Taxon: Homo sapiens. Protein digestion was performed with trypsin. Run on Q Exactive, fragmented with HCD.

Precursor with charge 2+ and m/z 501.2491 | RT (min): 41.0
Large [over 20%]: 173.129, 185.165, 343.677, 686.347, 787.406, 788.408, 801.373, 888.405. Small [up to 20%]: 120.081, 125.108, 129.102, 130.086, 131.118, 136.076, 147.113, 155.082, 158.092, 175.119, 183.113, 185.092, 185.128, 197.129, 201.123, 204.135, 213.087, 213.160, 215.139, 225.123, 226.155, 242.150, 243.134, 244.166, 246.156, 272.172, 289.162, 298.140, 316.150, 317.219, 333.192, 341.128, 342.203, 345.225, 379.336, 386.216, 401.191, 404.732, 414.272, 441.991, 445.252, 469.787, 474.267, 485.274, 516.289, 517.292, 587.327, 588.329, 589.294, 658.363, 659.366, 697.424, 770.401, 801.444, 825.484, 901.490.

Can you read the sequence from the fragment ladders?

Neutral precursor mass: 1000.484 Da, from m/z 501.2491 at charge 2+.

The y series goes from the C-terminus, and its starting value is water plus a proton (19.018):
y1 175.119: +156.101 = R
y2 246.156: +71.037 = A
y3 345.225: +99.069 = V
y4 474.267: +129.042 = E
y5 589.294: +115.027 = D
y6 686.347: +97.053 = P
y7 801.373: +115.026 = D
y8 888.405: +87.032 = S
The last y ion falls 113.09 short of MH+, which corresponds to L/I

We read the b series from the N-terminus, starting from a proton (1.007):
b2 201.123: +200.116 = maybe L/I + S, or T + V; order not shown
b3 316.150: +115.027 = D

Spectrum assigned to LSDPDEVAR (calc. 1000.483 Da). Caveat: nothing in these steps tells L from I.

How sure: confident
Labelled peaks: 158.09 is y1-NH3 | 173.13 is a2 | 175.12 is y1 | 183.11 is b2-H2O | 185.09 is internal-DP-CO | 201.12 is b2 | 213.09 is internal-DP | 246.16 is y2 | 298.14 is b3-H2O | 316.15 is b3 | 343.68 is y6++ | 345.23 is y3 | 401.19 is y7++ | 474.27 is y4 | 589.29 is y5 | 686.35 is y6 | 801.37 is y7 | 888.41 is y8